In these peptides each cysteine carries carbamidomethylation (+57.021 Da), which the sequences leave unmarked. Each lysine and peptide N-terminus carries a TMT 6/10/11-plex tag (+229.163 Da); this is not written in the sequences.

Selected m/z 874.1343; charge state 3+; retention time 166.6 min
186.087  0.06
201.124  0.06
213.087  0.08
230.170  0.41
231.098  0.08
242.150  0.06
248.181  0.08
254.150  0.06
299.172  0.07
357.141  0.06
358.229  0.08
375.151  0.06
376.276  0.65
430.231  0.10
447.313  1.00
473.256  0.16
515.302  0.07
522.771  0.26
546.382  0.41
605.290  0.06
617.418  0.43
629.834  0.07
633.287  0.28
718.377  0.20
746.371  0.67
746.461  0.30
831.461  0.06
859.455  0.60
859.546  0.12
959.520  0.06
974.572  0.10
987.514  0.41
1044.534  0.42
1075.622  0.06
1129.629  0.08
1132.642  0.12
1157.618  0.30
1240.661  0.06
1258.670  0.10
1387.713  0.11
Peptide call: QDCIIQGLTETGTDLEAVAK
Estimated probability: 0.99
Also possible: n/a
PTMs: only the fixed ones | Molecular formula: C106[13C]8H192N26[15N]2O39S | Theoretical neutral mass: 2619.3831 Da | Precursor error: -0.8 ppm | Intensity explained: 91% | Bonds covered: 19 of 19 | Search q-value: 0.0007 | Species: Homo sapiens | Neutral mass: 2619.381 Da
Marked peaks:
186.087  0.06 <internal QG>
201.124  0.06 <unassigned>
213.087  0.08 <internal TE-H2O>
230.170  0.41 <cleaved tag>
231.098  0.08 <internal TE>
242.150  0.06 <internal IQ>
248.181  0.08 <unassigned>
254.150  0.06 <unassigned>
299.172  0.07 <internal IQG>
357.141  0.06 <unassigned>
358.229  0.08 <b1>
375.151  0.06 <internal TGTD>
376.276  0.65 <y1>
430.231  0.10 <unassigned>
447.313  1.00 <y2>
473.256  0.16 <b2>
515.302  0.07 <unassigned>
522.771  0.26 <unassigned>
546.382  0.41 <y3>
605.290  0.06 <a3>
617.418  0.43 <y4>
629.834  0.07 <unassigned>
633.287  0.28 <b3>
718.377  0.20 <a4>
746.371  0.67 <b4>
746.461  0.30 <y5>
831.461  0.06 <a5>
859.455  0.60 <b5>
859.546  0.12 <y6>
959.520  0.06 <a6>
974.572  0.10 <y7>
987.514  0.41 <b6>
1044.534  0.42 <b7>
1075.622  0.06 <y8>
1129.629  0.08 <a8>
1132.642  0.12 <y9>
1157.618  0.30 <b8>
1240.661  0.06 <b9-H2O>
1258.670  0.10 <b9>
1387.713  0.11 <b10>

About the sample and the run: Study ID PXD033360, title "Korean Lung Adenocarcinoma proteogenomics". The origin of the sample is Homo sapiens. Recorded for this sample: material: lung tissue; clinical group: never-smoker lung adenocarcinoma without EGFR or ALK alteration; extract: tryptic peptides, high-pH reversed-phase fraction, global proteome; fraction: 5. Proteolytic enzyme: trypsin. Precursors were fragmented using HCD; instrument: Q Exactive.